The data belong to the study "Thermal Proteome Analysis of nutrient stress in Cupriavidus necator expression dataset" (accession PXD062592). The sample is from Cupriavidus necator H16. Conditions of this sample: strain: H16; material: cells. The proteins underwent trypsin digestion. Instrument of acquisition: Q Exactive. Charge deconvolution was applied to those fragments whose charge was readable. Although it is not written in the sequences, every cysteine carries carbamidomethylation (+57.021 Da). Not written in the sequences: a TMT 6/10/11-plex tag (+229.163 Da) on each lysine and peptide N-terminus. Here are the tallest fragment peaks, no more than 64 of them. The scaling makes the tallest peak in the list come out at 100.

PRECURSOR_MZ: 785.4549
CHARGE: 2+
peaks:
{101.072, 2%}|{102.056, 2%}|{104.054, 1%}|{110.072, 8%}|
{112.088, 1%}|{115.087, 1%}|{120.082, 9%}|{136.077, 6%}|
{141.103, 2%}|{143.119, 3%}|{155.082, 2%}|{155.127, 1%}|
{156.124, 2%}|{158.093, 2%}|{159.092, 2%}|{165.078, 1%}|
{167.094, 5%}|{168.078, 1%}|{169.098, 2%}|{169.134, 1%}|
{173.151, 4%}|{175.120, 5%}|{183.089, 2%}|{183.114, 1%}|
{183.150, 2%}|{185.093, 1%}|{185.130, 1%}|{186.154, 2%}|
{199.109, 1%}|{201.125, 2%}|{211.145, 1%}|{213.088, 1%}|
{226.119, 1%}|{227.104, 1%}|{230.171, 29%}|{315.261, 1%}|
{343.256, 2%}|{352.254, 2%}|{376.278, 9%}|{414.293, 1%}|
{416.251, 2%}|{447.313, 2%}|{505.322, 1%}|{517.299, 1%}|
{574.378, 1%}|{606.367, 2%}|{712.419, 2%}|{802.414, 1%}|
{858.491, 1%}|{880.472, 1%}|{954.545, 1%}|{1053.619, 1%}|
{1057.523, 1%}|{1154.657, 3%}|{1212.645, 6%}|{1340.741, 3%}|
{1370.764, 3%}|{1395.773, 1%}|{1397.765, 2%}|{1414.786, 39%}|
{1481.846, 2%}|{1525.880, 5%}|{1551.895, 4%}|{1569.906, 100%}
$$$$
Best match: WTVLETVGGK with a sodium ion in place of a proton (+21.982 Da) (unlocalised)
Confidence: tentative
Matched peaks:
376.28: y1
954.55: y7
1053.62: y8
1154.66: y9
416.25: b1
517.30: b2
880.47: b5
1569.91: precursor
159.09: immonium W
230.17: tag ion